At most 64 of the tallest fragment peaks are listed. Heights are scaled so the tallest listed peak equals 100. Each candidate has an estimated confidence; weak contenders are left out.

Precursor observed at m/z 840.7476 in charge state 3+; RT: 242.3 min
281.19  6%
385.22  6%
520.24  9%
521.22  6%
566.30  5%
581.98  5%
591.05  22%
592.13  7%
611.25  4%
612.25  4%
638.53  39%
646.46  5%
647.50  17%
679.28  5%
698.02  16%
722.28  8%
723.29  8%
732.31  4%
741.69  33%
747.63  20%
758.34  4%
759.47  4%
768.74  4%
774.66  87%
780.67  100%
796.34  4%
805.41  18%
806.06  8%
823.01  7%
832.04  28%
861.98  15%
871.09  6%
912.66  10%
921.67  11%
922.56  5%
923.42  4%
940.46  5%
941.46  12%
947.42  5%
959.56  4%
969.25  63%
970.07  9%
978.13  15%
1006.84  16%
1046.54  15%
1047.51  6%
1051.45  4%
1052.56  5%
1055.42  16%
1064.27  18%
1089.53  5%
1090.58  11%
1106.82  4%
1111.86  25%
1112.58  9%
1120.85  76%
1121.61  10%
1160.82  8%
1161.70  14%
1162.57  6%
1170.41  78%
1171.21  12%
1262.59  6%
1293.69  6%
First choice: (+229.16)-SVTEFNGDTITNTMTLGDIVY (prob. 90%)
Elemental formula: C107[13C]4H175N24[15N]O39S
Precursor mass error: -3.7 ppm
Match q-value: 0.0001
Protein match: Fatty acid-binding protein, liver (Fabp1, P02692)
Species: Rattus norvegicus
Observed mass: 2519.221 Da
Specificity: one end was not made by the enzyme
Marked peaks:
281.19  6% <y2>
385.22  6% <unassigned>
520.24  9% <unassigned>
521.22  6% <unassigned>
566.30  5% <y5>
581.98  5% <unassigned>
591.05  22% <b9²⁺>
592.13  7% <unassigned>
611.25  4% <unassigned>
612.25  4% <unassigned>
638.53  39% <b10-H2O²⁺>
646.46  5% <b4>
647.50  17% <b10²⁺>
679.28  5% <y6>
698.02  16% <b11²⁺>
722.28  8% <unassigned>
723.29  8% <unassigned>
732.31  4% <unassigned>
741.69  33% <unassigned>
747.63  20% <unassigned>
758.34  4% <unassigned>
759.47  4% <unassigned>
768.74  4% <unassigned>
774.66  87% <unassigned>
780.67  100% <y7>
796.34  4% <b13-H2O²⁺>
805.41  18% <b13²⁺>
806.06  8% <unassigned>
823.01  7% <unassigned>
832.04  28% <unassigned>
861.98  15% <b14-H2O²⁺>
871.09  6% <b14²⁺>
912.66  10% <b15-H2O²⁺>
921.67  11% <b15²⁺>
922.56  5% <unassigned>
923.42  4% <unassigned>
940.46  5% <unassigned>
941.46  12% <unassigned>
947.42  5% <b7-NH3>
959.56  4% <unassigned>
969.25  63% <b16-H2O²⁺>
970.07  9% <unassigned>
978.13  15% <b16²⁺>
1006.84  16% <b17²⁺>
1046.54  15% <unassigned>
1047.51  6% <unassigned>
1051.45  4% <unassigned>
1052.56  5% <unassigned>
1055.42  16% <unassigned>
1064.27  18% <b18²⁺>
1089.53  5% <unassigned>
1090.58  11% <unassigned>
1106.82  4% <unassigned>
1111.86  25% <unassigned>
1112.58  9% <unassigned>
1120.85  76% <b19²⁺>
1121.61  10% <unassigned>
1160.82  8% <unassigned>
1161.70  14% <unassigned>
1162.57  6% <unassigned>
1170.41  78% <b20²⁺>
1171.21  12% <unassigned>
1262.59  6% <unassigned>
1293.69  6% <b10>

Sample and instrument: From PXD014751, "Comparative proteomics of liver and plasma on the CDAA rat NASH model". Species of origin: Rattus norvegicus. The sample: strain: Han Wistar (RjHan:WI); time: 12 weeks on diet; diet: CDAA and CSAA animals mixed in one TMT plex. Protein cleavage by trypsin. MS2 spectra: CID, acquired on Orbitrap Fusion Lumos. Fragment tolerance: 0.5 m/z.